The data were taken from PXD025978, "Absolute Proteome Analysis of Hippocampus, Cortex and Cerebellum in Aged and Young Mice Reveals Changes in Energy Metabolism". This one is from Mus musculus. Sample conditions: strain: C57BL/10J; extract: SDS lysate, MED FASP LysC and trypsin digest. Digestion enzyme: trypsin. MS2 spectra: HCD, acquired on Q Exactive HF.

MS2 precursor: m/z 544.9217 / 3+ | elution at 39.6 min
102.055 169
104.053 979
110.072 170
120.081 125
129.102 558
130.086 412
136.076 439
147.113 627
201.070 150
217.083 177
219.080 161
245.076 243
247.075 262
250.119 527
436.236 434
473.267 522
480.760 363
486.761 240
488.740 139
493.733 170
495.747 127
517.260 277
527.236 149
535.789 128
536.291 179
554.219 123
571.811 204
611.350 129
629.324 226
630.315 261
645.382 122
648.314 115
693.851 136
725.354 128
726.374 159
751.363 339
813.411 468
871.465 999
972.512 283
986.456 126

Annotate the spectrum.
y1 +K 147.113; y7 871.465; y7²⁺ 436.236; y8 +T 972.512; y8²⁺ 486.761; y10²⁺ +GL 571.811; y11²⁺ +D 629.324; y12²⁺ +E 693.851; y13²⁺ +N[Deamidated] 751.363; b2 +MN[Deamidated] 247.075; y1-H2O 129.102; y1-NH3 130.086; a2 219.080; int N[Deamidated]E-CO 217.083; int N[Deamidated]E 245.076; int PEQRVD 725.354; E immonium 102.055; M immonium 104.053

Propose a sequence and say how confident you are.
MN[Deamidated]EDGLTPEQRVDK, probability 99%